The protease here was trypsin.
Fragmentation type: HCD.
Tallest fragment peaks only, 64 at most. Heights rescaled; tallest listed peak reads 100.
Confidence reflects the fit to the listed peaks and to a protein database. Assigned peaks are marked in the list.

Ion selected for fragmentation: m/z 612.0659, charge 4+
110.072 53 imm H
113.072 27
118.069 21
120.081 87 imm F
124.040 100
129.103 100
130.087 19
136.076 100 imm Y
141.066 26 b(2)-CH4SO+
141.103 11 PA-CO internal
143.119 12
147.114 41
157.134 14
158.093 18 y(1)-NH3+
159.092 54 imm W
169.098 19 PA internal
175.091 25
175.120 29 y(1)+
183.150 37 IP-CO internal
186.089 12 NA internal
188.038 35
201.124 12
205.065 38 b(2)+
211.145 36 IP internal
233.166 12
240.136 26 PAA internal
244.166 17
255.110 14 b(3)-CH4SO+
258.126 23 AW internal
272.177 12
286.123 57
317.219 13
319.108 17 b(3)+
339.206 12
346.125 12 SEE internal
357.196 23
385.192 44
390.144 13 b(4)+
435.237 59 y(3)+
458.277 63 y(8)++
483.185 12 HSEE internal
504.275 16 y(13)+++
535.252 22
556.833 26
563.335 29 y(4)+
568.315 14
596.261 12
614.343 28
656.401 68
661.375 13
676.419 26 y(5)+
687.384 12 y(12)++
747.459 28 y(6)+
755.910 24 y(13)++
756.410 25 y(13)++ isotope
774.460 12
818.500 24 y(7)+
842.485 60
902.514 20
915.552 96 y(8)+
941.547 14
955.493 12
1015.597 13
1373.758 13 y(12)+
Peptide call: GM[Oxidation]NAWLFVHSEEIPAALKPYR (confidence 0.99)
Modifications: oxidation on M2; Error: +1.4 ppm; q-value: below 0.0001; Measured neutral mass: 2444.234 Da; Order not shown by the fragments: G1-M2, W5-V8, S10-I13, P19-Y20